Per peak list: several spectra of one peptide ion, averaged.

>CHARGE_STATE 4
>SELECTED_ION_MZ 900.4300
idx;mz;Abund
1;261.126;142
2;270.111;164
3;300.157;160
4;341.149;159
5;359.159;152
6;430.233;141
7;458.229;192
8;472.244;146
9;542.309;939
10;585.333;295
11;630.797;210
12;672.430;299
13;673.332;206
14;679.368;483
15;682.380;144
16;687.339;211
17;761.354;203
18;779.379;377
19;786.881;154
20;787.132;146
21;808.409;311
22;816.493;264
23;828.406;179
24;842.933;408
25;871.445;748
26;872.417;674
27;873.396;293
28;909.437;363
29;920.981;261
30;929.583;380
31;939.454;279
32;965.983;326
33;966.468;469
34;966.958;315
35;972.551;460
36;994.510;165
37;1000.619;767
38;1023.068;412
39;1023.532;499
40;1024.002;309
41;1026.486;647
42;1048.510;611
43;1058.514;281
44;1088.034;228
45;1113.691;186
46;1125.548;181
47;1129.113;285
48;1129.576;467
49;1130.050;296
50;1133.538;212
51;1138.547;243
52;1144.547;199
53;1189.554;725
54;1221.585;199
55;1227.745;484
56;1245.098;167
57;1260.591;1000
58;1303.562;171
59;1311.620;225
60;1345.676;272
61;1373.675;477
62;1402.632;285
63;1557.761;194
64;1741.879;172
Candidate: MLNGSHSFLAYLGYLGGYETIADTMTNPDYRK
P(correct): 90%
Formula: C161H240N40O50S2
Monoisotopic mass: 3597.6908 Da
Explained intensity: 23%
Residues the ladder does not order: M1-L9, L12-L15, Y18-T20, A22-D23, T24-K32
Ion assignments: IAD internal (300.16) | b13-H2O++ (687.34) | y23+++ (871.45) | y15++ (909.44) | y17++ (966.47) | y17++ iso1 (966.96) | b10+ (1058.51) | b20++ (1088.03) | y9+ (1125.55) | b21++ (1144.55) | y21++ (1189.55) | b11+ (1221.59) | y11+ (1311.62) | b13-H2O+ (1373.68)

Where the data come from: The sample was prepared from Escherichia coli. Fragmentation | HCD.